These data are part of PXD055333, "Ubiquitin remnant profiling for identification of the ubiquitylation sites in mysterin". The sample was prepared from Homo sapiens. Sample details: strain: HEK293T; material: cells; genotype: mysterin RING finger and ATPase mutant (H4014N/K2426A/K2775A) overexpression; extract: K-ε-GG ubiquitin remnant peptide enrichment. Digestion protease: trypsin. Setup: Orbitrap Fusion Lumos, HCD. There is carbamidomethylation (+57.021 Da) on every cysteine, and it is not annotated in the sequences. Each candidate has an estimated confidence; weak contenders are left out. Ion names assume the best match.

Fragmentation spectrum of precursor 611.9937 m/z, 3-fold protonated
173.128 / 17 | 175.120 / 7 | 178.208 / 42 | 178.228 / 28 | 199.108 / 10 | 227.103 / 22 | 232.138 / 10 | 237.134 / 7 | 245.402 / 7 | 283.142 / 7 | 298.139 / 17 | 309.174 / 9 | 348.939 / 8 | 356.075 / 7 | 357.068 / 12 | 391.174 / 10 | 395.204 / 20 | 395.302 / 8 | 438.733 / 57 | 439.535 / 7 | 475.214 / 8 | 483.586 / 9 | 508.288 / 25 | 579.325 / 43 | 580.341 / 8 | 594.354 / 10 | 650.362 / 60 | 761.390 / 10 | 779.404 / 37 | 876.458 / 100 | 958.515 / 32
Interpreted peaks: y1 175.120; y2 232.138; y3 395.204; y4 508.288; y5 579.325; y6 650.362; y7 779.404; y8 876.458; y8++ 438.733; b7 958.515; y7-H2O 761.390; int(PE-CO) 199.108; int(PE) 227.103; int(APE) 298.139
Candidate: FPIK(+114.04)WTAPEAALYGR, 99%
Chemical formula: C87H128N22O22; Calculated monoisotopic mass: 1832.9574 Da; Error: +1.0 ppm; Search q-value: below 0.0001